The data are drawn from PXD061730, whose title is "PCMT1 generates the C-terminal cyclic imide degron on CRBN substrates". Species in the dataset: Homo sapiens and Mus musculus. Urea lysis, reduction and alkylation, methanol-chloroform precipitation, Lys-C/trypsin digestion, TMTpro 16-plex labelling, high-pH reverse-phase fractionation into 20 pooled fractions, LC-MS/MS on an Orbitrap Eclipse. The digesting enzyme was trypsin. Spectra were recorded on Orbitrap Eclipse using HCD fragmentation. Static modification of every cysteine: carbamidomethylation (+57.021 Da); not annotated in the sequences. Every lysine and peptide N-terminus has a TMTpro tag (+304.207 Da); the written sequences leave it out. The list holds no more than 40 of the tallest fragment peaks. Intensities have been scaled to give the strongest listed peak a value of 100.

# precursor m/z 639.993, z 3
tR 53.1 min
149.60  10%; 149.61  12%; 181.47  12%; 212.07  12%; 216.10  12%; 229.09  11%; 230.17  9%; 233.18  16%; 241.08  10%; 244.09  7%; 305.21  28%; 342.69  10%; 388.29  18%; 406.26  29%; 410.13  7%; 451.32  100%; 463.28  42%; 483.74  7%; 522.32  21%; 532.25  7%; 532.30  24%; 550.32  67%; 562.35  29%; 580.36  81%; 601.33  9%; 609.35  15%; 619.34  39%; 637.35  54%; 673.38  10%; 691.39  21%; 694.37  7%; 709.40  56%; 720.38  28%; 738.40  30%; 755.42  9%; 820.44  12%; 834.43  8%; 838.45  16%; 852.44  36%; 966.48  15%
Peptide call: TGSSTNNNEEEK
Probability correct: 0.99
Mods: only the fixed ones
Formula: C65[13C]14H130N18[15N]4O32
Calculated monoisotopic mass: 1916.9573 Da
Backbone bonds with an ion: 11 of 11
Neutral mass: 1916.957 Da
Annotation: 216.10 = internal TN, 229.09 = internal NN, 244.09 = internal NE, 305.21 = tag ion, 406.26 = b1, 451.32 = y1, 463.28 = b2, 522.32 = a3, 532.30 = b3-H2O, 550.32 = b3, 562.35 = y2-H2O, 580.36 = y2, 609.35 = a4, 619.34 = b4-H2O, 637.35 = b4, 691.39 = y3-H2O, 709.40 = y3, 720.38 = b5-H2O, 738.40 = b5, 820.44 = y4-H2O, 834.43 = b6-H2O, 838.45 = y4, 852.44 = b6, 966.48 = b7